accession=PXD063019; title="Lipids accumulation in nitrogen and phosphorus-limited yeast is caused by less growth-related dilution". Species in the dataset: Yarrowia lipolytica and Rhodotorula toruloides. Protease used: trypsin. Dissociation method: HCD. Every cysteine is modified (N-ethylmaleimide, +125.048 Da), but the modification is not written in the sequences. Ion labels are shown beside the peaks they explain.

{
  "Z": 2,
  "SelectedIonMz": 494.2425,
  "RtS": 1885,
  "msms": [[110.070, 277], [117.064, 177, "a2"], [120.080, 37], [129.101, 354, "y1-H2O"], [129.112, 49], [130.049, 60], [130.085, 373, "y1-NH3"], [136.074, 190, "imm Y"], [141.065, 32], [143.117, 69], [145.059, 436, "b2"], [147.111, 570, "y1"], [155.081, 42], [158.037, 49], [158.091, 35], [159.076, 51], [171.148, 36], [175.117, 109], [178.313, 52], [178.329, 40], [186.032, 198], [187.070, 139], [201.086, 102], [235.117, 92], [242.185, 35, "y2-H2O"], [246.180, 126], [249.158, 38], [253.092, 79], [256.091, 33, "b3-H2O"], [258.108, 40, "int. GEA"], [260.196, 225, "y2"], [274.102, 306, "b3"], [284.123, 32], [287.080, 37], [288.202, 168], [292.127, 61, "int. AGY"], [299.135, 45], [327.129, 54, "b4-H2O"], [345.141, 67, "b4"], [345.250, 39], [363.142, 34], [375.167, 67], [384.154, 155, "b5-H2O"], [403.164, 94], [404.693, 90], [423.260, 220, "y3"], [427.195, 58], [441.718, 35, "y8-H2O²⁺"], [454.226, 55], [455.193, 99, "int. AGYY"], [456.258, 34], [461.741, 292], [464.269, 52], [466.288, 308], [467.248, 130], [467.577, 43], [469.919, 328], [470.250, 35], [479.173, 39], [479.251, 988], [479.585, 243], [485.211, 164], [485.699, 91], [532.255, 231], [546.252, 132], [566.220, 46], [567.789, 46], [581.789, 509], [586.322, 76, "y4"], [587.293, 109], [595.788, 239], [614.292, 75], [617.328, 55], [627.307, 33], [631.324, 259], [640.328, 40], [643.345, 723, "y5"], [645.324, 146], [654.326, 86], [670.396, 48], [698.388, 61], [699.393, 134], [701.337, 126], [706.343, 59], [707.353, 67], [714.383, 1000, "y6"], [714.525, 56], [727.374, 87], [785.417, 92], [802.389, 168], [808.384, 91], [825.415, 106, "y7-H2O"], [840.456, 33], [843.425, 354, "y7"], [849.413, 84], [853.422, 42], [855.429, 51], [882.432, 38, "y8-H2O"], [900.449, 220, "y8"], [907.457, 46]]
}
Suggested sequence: SGEAGYYIK
Confidence in the match: almost certain, 99%
Lower-ranked matches: nothing close
Elemental formula: C45H66N10O15; Monoisotopic mass: 986.4709 Da; Mass error: -0.5 ppm; Explained intensity: 41%; Cleavage: one end was not made by the enzyme; Order taken from the database: none